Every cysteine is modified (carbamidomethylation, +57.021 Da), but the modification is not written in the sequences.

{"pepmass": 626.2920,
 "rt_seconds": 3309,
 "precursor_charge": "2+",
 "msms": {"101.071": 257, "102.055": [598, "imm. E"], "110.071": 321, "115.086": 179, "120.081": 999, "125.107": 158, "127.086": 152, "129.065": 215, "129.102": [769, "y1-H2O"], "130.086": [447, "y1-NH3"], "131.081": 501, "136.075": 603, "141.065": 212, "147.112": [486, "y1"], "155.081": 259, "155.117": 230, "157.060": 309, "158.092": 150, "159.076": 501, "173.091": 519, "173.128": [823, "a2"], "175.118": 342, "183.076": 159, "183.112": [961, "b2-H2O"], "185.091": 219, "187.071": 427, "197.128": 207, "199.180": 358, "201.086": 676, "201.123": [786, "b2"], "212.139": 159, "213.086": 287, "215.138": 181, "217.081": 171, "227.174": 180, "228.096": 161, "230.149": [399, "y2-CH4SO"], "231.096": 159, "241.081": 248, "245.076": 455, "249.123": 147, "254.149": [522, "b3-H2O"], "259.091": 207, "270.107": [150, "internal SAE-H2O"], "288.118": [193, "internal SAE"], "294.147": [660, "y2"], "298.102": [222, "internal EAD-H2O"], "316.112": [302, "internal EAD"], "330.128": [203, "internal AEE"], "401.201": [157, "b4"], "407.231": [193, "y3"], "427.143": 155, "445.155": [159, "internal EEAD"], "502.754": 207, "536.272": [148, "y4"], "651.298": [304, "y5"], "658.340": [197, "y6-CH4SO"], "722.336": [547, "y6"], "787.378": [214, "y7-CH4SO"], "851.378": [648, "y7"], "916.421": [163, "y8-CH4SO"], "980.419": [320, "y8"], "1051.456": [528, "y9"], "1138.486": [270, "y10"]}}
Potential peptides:
* LSAEEADEIM[Oxidation]K [very high]
PTMs: oxidation on M10
Theoretical neutral mass: 1250.5700 Da
Error: -0.5 ppm
Intensity explained: 52%
Cleavages seen: 10 of 10
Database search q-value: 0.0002
Protein: BMA-MLC-3 (bma-mlc-3, A0A0I9N6H9)
Protein positions: 114-124
Organism: Brugia malayi
Neutral mass: 1250.569 Da

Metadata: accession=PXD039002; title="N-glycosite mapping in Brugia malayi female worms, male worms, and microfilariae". In terms of species, the sample is from Brugia malayi. The digesting enzyme was trypsin. Fragmentation was carried out by HCD, with Q Exactive as the instrument.